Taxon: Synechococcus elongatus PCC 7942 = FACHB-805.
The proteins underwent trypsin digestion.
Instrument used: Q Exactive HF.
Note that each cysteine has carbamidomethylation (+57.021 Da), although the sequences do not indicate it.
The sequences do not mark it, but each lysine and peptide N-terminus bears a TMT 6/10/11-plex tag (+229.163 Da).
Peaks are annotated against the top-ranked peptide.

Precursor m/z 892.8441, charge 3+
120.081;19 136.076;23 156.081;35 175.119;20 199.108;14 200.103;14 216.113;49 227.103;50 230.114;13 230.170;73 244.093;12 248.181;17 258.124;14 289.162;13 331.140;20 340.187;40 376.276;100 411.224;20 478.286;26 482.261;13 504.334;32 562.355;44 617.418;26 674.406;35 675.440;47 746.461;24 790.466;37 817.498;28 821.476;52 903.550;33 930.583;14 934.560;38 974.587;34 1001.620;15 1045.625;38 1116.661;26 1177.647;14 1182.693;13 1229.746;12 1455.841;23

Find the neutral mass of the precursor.
Result 2675.510 Da; calc: (m/z − 1.00728) × 3.

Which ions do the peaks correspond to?
| m/z | ion |
|---|---|
| 376.276 | y1 |
| 504.334 | y2 |
| 617.418 | y3 |
| 746.461 | y4 |
| 817.498 | y5 |
| 930.583 | y6 |
| 1001.620 | y7 |
| 478.286 | b2 |
| 674.406 | b4 |
| 821.476 | b5 |
| 934.560 | b6 |
| 120.081 | immonium F |
| 230.170 | whole tag |

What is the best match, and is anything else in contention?
TFPVFINQTQAQAALAELQK (99%)